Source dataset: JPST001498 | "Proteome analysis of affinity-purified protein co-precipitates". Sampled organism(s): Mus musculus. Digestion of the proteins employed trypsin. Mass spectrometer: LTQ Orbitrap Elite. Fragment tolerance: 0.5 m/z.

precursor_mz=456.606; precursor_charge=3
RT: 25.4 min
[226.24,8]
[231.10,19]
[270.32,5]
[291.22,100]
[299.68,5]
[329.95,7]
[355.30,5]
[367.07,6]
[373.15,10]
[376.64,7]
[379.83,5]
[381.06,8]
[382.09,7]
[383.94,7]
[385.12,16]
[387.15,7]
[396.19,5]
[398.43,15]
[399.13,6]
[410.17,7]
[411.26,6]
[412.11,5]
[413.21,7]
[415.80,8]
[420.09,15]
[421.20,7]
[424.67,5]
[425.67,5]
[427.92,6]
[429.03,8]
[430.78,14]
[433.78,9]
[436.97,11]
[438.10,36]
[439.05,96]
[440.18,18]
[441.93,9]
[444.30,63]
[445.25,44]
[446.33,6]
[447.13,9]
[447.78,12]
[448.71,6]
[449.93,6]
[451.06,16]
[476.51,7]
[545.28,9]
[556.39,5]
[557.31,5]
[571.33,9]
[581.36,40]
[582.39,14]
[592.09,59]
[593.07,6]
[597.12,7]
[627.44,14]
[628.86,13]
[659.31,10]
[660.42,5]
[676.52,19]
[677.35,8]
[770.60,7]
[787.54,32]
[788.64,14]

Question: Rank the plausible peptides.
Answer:
* RLQFNKHGVLR, probability 0.99

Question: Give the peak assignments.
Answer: 291.22 y5²⁺ | 387.15 y3 | 398.43 b3 | 444.30 y4 | 545.28 b4 | 581.36 y5 | 582.39 y5+i | 659.31 b5 | 660.42 b5+i | 787.54 b6 | 788.64 b6+i